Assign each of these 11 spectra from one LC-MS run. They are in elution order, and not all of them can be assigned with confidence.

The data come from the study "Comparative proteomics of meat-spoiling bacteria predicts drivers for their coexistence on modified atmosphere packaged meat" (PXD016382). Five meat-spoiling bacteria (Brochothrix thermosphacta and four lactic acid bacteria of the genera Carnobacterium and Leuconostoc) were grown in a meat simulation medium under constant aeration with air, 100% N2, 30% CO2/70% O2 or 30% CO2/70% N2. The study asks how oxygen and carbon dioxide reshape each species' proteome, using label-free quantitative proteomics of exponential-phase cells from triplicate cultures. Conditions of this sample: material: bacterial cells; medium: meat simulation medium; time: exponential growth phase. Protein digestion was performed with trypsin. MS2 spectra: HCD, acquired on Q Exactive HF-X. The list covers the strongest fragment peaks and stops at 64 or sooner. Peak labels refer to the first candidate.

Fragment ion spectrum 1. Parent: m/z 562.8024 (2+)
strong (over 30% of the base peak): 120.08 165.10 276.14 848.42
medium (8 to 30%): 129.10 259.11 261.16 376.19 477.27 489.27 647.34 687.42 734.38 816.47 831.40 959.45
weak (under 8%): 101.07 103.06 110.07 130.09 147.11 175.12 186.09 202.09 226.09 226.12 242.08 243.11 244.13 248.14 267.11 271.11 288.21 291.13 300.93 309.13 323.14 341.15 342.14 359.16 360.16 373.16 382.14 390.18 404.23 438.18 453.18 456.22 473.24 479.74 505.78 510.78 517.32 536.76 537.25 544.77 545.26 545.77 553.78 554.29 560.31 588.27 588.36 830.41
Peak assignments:
175.12  y(1)
404.23  y(4)
517.32  y(5)
588.36  y(6)
687.42  y(7)
816.47  y(8)
477.27  y(9) 2+
505.78  y(10) 2+
309.13  b(3)
438.18  b(4)
537.25  b(5)
291.13  b(3)-H2O
554.29  parent-NH3 2+
110.07  immonium H
Best hit: NGHEVAIATGR
Conf.: 90%
Chemical formula: C46H77N17O16; Monoisotopic mass: 1123.5734 Da; Cleavages seen: 8 of 10; Precursor neutral mass: 1123.590 Da; Order taken from the database: A8-G10
Probably mixed in: FQNSSAIDNK, charge 2, m/z 562.28; its peaks: y(1) 147.11, y(2) 261.16, b(2) 276.14, y(3) 376.19, b(3) 390.18, y(4) 489.27, y(5) 560.31, y(6) 647.34, y(7) 734.38, y(8) 848.42

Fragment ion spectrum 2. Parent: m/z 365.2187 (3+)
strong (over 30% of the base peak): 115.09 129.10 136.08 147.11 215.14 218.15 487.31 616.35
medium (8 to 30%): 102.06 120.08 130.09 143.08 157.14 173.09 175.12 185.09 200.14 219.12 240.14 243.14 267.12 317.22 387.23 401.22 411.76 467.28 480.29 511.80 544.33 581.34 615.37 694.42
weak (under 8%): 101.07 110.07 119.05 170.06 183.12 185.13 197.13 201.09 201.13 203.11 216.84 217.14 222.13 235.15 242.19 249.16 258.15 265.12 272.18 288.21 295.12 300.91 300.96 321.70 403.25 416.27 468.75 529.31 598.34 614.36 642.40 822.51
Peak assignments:
147.11  y(1)
218.15  y(2)
317.22  y(3)
480.29  y(4)
581.34  y(5)
694.42  y(6)
411.76  y(7) 2+
511.80  y(9) 2+
143.08  b(2)
614.36  b(6)
129.10  y(1)-H2O
130.09  y(1)-NH3
200.14  y(2)-H2O
201.13  y(2)-NH3
403.25  y(7)-NH3 2+
467.28  y(8)-H2O 2+
115.09  a(2)
102.06  immonium E
136.08  immonium Y
Best hit: AAEKLTYVAK
Conf.: 99%
Chemical formula: C50H84N12O15; Monoisotopic mass: 1092.6179 Da; Cleavages seen: 9 of 9; Precursor neutral mass: 1092.634 Da; Order taken from the database: none

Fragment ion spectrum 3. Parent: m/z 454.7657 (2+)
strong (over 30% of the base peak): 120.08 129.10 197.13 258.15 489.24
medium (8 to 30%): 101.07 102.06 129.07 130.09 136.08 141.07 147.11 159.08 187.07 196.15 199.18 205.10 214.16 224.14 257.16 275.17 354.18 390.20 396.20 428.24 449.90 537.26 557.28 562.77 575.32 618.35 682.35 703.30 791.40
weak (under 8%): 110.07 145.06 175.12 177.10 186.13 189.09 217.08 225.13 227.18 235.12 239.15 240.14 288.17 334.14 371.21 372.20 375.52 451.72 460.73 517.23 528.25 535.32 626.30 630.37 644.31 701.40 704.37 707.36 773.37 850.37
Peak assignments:
147.11  y(1)
535.32  y(5)
682.35  y(6)
227.18  b(2)
130.09  y(1)-NH3
199.18  a(2)
Best hit: LIM[Oxidation]TVSTK
Conf.: 90%
Chemical formula: C39H73N9O13S; Monoisotopic mass: 907.5049 Da; Cleavages seen: 3 of 7; Precursor neutral mass: 907.517 Da; Order taken from the database: T4-T7

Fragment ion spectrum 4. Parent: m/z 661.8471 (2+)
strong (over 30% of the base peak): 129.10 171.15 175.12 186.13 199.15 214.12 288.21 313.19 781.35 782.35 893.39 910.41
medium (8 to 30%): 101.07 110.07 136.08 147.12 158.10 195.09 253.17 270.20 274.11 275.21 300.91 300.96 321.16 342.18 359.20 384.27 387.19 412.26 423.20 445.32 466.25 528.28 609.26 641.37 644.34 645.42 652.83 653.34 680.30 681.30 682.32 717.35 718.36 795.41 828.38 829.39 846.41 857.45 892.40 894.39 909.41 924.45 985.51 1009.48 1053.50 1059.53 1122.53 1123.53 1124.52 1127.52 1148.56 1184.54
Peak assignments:
175.12  y(1)
466.25  y(3)
682.32  y(5)
795.41  y(6)
924.45  y(7)
1053.50  y(8)
270.20  b(2)
528.28  b(4)
641.37  b(5)
857.45  b(7)
985.51  b(8)
1148.56  b(9)
158.10  y(1)-NH3
321.16  y(2)-NH3
253.17  b(2)-NH3
653.34  parent-NH3 2+
101.07  immonium Q
136.08  immonium Y
Best hit: LREEISEQYR
Conf.: 99%
Chemical formula: C56H91N17O20; Monoisotopic mass: 1321.6626 Da; Cleavages seen: 7 of 9; Precursor neutral mass: 1321.680 Da; Order taken from the database: L1-R2, S6-E7

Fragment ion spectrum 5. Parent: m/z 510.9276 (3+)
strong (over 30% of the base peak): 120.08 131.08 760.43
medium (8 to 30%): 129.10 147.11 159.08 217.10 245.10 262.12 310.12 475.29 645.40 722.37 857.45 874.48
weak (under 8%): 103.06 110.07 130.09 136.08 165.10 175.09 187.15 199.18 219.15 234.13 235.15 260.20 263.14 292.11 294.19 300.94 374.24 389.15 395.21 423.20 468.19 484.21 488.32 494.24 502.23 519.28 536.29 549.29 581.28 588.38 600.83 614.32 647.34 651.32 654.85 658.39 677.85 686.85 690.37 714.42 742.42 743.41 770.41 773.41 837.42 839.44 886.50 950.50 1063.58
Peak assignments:
147.11  y(1)
260.20  y(2)
488.32  y(4)
837.42  y(7)
950.50  y(8)
1063.58  y(9)
600.83  y(10) 2+
686.85  y(12) 2+
159.08  b(2)
468.19  b(5)
581.28  b(6)
129.10  y(1)-H2O
130.09  y(1)-NH3
658.39  y(6)-CH4SO
886.50  y(8)-CH4SO
654.85  y(12)-CH4SO 2+
677.85  y(12)-H2O 2+
131.08  a(2)
310.12  internal-GDH
423.20  internal-GDHL
110.07  immonium H
Best hit: SAGDHLLDSM[Oxidation]EVIK
Conf.: 99%
Chemical formula: C64H107N17O24S; Monoisotopic mass: 1529.7396 Da; Cleavages seen: 8 of 13; Precursor neutral mass: 1529.761 Da; Order taken from the database: S1-A2, G3-D4, D8-M10, E11-V12

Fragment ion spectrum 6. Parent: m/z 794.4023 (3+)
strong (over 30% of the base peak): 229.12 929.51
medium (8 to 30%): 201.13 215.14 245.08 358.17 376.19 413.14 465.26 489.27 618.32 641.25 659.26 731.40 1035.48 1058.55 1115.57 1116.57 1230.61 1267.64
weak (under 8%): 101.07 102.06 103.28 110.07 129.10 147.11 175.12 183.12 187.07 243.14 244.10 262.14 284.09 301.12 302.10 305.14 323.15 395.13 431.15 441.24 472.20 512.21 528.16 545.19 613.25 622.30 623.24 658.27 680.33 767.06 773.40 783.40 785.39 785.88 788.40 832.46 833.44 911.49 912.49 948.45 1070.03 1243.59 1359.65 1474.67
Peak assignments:
175.12  y(1)
948.45  y(8)
1035.48  y(9)
1070.03  y(19) 2+
243.14  b(2)
102.06  a(1)
215.14  a(2)
788.40  parent-H2O 3+
Best hit: EIGTDKVTLEM[Oxidation]LSDDTENAKR
Conf.: 60%
Precursor neutral mass: 2380.185 Da

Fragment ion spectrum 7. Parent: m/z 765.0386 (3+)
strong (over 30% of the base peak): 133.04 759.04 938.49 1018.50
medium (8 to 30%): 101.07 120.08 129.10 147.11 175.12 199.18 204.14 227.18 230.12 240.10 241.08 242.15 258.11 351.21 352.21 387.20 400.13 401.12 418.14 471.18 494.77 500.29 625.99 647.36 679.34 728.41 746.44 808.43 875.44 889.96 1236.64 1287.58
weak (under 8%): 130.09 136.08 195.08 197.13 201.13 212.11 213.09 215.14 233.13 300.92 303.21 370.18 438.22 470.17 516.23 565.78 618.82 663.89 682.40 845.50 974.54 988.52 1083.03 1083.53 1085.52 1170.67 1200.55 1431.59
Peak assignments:
175.12  y(1)
387.20  y(3)
500.29  y(4)
647.36  y(5)
845.50  y(7)
974.54  y(8)
1170.67  y(10)
663.89  y(11) 2+
728.41  y(12) 2+
808.43  y(13) 2+
889.96  y(14) 2+
938.49  y(15) 2+
625.99  y(15) 3+
1018.50  y(16) 2+
679.34  y(16) 3+
1083.03  y(17) 2+
258.11  b(2)
418.14  b(3)
370.18  y(3)-NH3
240.10  b(2)-H2O
241.08  b(2)-NH3
400.13  b(3)-H2O
401.12  b(3)-NH3
1431.59  b(11)-NH3
101.07  a(1)
230.12  a(2)
759.04  parent-H2O 3+
197.13  internal-PV
213.09  internal-PD
120.08  immonium F
133.04  immonium C(cam)
136.08  immonium Y
1083.53  y(17) 2+ iso1
Best hit: QEC[Carbamidomethyl]PYC[Carbamidomethyl]ERPVEVVFIPDR
Conf.: 99%
Chemical formula: C100H153N27O31S2; Monoisotopic mass: 2292.0667 Da; Cleavages seen: 14 of 17; Precursor neutral mass: 2292.094 Da; Order taken from the database: P9-V10, P16-D17
Probably mixed in: GALSDSC[Carbamidomethyl]WSYVVGK, charge 2, m/z 764.87; its peaks: y(1) 147.11, y(2) 204.14, b(3) 242.15, y(3) 303.21, y(9) 1085.52, y(10) 1200.55, y(11) 1287.58

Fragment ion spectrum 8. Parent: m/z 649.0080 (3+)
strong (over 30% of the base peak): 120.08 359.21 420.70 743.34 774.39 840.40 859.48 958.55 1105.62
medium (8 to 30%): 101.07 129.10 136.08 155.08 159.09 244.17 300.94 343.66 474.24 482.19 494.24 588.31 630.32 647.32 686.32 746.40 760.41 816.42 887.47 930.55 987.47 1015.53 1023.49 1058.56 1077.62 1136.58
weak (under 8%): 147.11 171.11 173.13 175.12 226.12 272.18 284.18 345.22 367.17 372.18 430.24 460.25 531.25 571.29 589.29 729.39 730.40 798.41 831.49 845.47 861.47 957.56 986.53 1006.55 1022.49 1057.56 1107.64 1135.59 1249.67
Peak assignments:
175.12  y(1)
359.21  y(3)
474.24  y(4)
686.32  y(6)
343.66  y(6) 2+
743.34  y(7)
372.18  y(7) 2+
840.40  y(8)
420.70  y(8) 2+
987.47  y(9)
494.24  y(9) 2+
647.32  b(5)
760.41  b(6)
859.48  b(7)
430.24  b(7) 2+
958.55  b(8)
1105.62  b(9)
831.49  a(7)
930.55  a(8)
1077.62  a(9)
155.08  internal-PG
367.17  internal-PGPD
482.19  internal-PGPDD
120.08  immonium F
Best hit: IDRFDIVVFPGPDDPSR
Conf.: 99%
Chemical formula: C88H133N23O27; Monoisotopic mass: 1943.9741 Da; Cleavages seen: 10 of 16; Precursor neutral mass: 1944.002 Da; Order taken from the database: I1-D5, P12-D13, P15-S16

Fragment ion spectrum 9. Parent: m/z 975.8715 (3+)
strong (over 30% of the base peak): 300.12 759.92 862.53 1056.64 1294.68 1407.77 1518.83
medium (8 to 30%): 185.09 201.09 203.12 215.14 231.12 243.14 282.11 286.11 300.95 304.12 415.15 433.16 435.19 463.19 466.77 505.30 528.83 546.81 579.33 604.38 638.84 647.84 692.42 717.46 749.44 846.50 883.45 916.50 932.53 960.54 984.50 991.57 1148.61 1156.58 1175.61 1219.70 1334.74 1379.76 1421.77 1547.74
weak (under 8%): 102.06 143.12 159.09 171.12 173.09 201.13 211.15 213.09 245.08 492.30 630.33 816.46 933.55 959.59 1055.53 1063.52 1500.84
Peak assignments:
505.30  y(5)
604.38  y(6)
717.46  y(7)
846.50  y(8)
959.59  y(9)
1056.64  y(10)
528.83  y(10) 2+
1219.70  y(11)
1334.74  y(12)
1421.77  y(13)
1518.83  y(14)
759.92  y(14) 2+
816.46  y(15) 2+
171.12  b(2)
492.30  b(5)
579.33  b(6)
692.42  b(7)
749.44  b(8)
862.53  b(9)
991.57  b(10)
546.81  b(11) 2+
1294.68  b(13)
647.84  b(13) 2+
1407.77  b(14)
201.13  y(4)-NH3 2+
638.84  b(13)-H2O 2+
143.12  a(2)
185.09  internal-PS
211.15  internal-IP
215.14  internal-IE-CO
243.14  internal-IE
282.11  internal-PSD-H2O
286.11  internal-TSD-H2O
300.12  internal-PSD
304.12  internal-TSD
433.16  internal-ETSD
463.19  internal-PSDY
102.06  immonium E
Best hit: GLIAHSLGIETSDIPSDYPIEIVSTGLK
Conf.: 99%
Chemical formula: C131H213N31O44; Monoisotopic mass: 2924.5383 Da; Cleavages seen: 19 of 27; Precursor neutral mass: 2924.593 Da; Order taken from the database: G1-L2, I3-H5, S12-D13, S24-K28

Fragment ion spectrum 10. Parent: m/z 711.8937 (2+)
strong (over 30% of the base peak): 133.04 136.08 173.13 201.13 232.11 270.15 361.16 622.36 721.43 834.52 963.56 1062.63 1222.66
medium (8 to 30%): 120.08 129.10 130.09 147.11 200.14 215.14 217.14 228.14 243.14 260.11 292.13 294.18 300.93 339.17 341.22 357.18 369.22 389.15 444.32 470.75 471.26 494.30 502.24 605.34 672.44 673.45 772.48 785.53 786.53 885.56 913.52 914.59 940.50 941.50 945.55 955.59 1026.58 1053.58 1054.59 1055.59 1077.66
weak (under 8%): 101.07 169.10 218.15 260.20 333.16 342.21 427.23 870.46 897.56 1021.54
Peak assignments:
147.11  y(1)
294.18  y(2)
494.30  y(4)
622.36  y(5)
721.43  y(6)
834.52  y(7)
963.56  y(8)
1062.63  y(9)
1222.66  y(10)
201.13  b(2)
361.16  b(3)
129.10  y(1)-H2O
130.09  y(1)-NH3
605.34  y(5)-NH3
945.55  y(8)-H2O
173.13  a(2)
333.16  a(3)
200.14  internal-VQ-CO
215.14  internal-EL-CO
228.14  internal-VQ
232.11  internal-C[Carbamidomethyl]V-CO
243.14  internal-EL
260.11  internal-C[Carbamidomethyl]V
341.22  internal-LVQ
342.21  internal-VEL
389.15  internal-C[Carbamidomethyl]VE
502.24  internal-LC[Carbamidomethyl]VE
101.07  immonium Q
120.08  immonium F
133.04  immonium C(cam)
Best hit: SLC[Carbamidomethyl]VELVQSIFK
Conf.: 99%
Chemical formula: C64H107N15O19S; Monoisotopic mass: 1421.7588 Da; Cleavages seen: 9 of 11; Precursor neutral mass: 1421.773 Da; Order taken from the database: S1-L2, S9-I10

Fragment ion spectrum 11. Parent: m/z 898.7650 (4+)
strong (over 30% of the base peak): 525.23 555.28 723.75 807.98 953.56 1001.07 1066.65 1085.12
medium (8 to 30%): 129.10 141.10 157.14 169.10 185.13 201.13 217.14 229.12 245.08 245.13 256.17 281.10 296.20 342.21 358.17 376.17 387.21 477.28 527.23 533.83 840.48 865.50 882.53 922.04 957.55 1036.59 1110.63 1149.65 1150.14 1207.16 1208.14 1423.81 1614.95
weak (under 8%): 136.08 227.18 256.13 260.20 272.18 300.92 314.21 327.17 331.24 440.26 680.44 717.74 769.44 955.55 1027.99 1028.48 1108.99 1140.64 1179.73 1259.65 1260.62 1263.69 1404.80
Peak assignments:
260.20  y(2)
331.24  y(3)
1404.80  y(13)
1614.95  y(15)
807.98  y(15) 2+
865.50  y(16) 2+
922.04  y(17) 2+
957.55  y(18) 2+
1001.07  y(19) 2+
1036.59  y(20) 2+
1085.12  y(21) 2+
723.75  y(21) 3+
1207.16  y(23) 2+
1263.69  y(24) 2+
185.13  b(2)
256.17  b(3)
387.21  b(4)
840.48  b(8)
953.56  b(9)
477.28  b(9) 2+
1066.65  b(10)
533.83  b(10) 2+
1179.73  b(11)
1423.81  b(13)
129.10  y(1)-H2O
314.21  y(3)-NH3
1140.64  y(22)-H2O 2+
157.14  a(2)
141.10  internal-PA-CO
169.10  internal-PA
201.13  internal-IS
227.18  internal-IL
229.12  internal-DI
245.08  internal-DE
256.13  internal-PAS
327.17  internal-PASA
342.21  internal-DIL
358.17  internal-LDE
440.26  internal-PASAL
555.28  internal-PASALD
Best hit: AIAMKPDILLLDEPASALDPISTSKVEDTLLALK
Conf.: 99%
Chemical formula: C161H275N37O52S; Monoisotopic mass: 3590.9733 Da; Cleavages seen: 17 of 33; Precursor neutral mass: 3591.031 Da; Order taken from the database: A1-I2, K5-I8, D12-E13, P20-I21, S22-L31, L33-K34